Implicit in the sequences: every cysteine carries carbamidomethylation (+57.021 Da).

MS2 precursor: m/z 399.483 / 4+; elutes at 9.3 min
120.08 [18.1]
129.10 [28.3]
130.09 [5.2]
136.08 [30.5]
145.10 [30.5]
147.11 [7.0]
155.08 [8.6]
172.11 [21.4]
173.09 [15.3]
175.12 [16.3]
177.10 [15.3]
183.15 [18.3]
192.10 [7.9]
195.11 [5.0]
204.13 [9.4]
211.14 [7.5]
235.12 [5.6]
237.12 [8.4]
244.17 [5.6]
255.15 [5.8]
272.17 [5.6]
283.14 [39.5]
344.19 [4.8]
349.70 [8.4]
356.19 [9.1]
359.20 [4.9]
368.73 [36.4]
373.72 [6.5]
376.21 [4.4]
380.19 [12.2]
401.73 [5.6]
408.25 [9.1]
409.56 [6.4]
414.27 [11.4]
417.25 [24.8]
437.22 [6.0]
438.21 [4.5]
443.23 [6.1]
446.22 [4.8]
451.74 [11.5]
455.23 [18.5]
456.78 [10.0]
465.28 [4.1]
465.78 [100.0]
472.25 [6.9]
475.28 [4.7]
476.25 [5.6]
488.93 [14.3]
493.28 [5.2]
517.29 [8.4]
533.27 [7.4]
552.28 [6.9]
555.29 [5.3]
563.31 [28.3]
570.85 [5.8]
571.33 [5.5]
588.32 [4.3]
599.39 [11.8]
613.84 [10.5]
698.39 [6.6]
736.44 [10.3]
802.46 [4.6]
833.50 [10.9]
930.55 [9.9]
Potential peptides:
* TAPGQPLPPHGKPLGK: 99%
PTMs: none; Calculated monoisotopic mass: 1593.8991 Da; Bonds covered: 10 of 15; Taxon: Mus musculus; Order not fixed by the main ion series: T1-A2, P3-Q5, G11-K12, P13-L14
Interpreted peaks: 465.78 y9(2+), 283.14 internal PGQ, 368.73 y7(2+), 145.10 a2, 129.10 y1-H2O, 417.25 y8(2+), 455.23 b5, 183.15 internal PL-CO, 173.09 b2, 380.19 internal PGQP, 599.39 y6, 414.27 y4, 833.50 y8, 736.44 y7, 930.55 y9, 204.13 y2, 155.08 b2-H2O, 517.29 internal PPHGK, 211.14 internal PL, 147.11 y1, 552.28 b6, 437.22 b5-H2O, 570.85 y11(2+), 235.12 internal PH, 493.28 internal PGQPL, 130.09 y1-NH3, 195.11 internal PP

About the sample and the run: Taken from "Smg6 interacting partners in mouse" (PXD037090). The origin of the sample is Mus musculus. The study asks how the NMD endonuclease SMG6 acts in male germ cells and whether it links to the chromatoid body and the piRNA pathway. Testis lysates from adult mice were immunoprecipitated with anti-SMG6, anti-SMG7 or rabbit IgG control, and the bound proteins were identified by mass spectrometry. Sample conditions: material: chromatoid body from testis; genotype: Smg6 germ-cell conditional knockout (Ngn3-Cre); extract: DDX4 immunoprecipitation (chromatoid body isolation). Proteins were subjected to digestion with trypsin. Note that the data were acquired on LTQ Orbitrap Elite with HCD fragmentation.